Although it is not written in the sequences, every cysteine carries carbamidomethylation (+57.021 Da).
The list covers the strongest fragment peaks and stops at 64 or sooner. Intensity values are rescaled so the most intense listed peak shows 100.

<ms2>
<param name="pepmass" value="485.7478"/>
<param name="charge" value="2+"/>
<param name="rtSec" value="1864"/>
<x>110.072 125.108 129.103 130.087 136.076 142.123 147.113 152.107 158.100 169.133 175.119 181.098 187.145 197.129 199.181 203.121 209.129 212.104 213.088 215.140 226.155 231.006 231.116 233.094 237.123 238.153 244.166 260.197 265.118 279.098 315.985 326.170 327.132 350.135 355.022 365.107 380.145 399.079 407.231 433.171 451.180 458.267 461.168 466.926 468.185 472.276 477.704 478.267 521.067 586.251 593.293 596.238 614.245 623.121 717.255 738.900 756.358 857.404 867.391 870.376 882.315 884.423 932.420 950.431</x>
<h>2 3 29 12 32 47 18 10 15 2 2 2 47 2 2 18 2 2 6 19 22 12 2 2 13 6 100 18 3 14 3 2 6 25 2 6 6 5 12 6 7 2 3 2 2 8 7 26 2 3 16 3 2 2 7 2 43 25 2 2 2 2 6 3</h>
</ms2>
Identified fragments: y1+ +K (147.113) | y2+ +P (244.166) | y3+ +Y (407.231) | y4+ +A (478.267) | y5+ +D (593.293) | y6+ +Y (756.358) | y7+ +T (857.404) | b2+ +IT (215.140) | y1-H2O+ (129.103) | y1-NH3+ (130.087) | y2-H2O+ (226.155) | b2-H2O+ (197.129) | a2+ (187.145) | int TY-CO (237.123) | int TY (265.118) | int YD (279.098) | int YDA (350.135) | int TYD (380.145) | int TYDA (451.180) | imm(Y) (136.076)
Top hit: ITYDAYPK, probability 99%
Mods: none
Chemical formula: C46H67N9O14
Mass error: +0.3 ppm
Matched intensity: 66%
Source protein: N-chimaerin (CHN1, P15882)
Residues: 355-362
Neutral mass: 969.481 Da
Order taken from the database: none

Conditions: Material from Homo sapiens was analysed. Fragmentation type: HCD.